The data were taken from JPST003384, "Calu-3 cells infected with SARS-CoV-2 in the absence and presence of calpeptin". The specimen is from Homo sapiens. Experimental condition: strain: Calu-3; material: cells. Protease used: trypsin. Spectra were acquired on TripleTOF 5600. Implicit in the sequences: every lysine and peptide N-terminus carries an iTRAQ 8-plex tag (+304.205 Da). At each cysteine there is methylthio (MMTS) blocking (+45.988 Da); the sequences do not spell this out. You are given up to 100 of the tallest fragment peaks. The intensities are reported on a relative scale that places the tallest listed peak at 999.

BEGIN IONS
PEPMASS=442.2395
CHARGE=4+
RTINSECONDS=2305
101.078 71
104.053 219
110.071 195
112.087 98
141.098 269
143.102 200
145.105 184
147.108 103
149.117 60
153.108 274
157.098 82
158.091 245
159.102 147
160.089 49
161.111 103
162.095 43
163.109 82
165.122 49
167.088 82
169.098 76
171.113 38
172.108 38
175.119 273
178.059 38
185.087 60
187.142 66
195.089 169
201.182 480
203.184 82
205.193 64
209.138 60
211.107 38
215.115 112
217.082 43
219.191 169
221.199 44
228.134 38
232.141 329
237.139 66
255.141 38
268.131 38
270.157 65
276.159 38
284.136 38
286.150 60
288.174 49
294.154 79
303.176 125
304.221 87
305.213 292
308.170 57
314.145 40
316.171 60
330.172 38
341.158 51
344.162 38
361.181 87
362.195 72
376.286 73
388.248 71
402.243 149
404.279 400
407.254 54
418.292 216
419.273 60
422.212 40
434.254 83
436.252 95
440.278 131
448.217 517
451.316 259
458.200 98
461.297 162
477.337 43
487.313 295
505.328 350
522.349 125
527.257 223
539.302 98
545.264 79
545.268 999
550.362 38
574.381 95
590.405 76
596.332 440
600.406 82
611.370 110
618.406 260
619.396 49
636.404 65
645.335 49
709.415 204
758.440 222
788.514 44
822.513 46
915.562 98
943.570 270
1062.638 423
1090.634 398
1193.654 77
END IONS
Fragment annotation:
175.119: y1+
232.141: y2+
361.181: y3+
448.217: y4+
545.268: y5+
418.292: b1+
505.328: b2+
943.570: b6+
1090.634: b7+
158.091: y1-NH3+
215.115: y2-NH3+
344.162: y3-NH3+
527.257: y5-H2O+
487.313: b2-H2O+
758.440: b4-NH3+
477.337: a2+
915.562: a6+
1062.638: a7+
104.053: M immonium
112.087: R-NH3 immonium
305.213: cleaved tag
Proposed peptides:
1. LSNRPAFMPSEGR | 0.99
Modifications: only the fixed ones; Chemical formula: C69[13C]7H124N23[15N]O22S; Protein match: Alpha-actinin-1 (ACTN1, P12814); Position in protein: 347-359; Observed mass: 1764.929 Da; Residues whose order the peaks leave open: N3-A6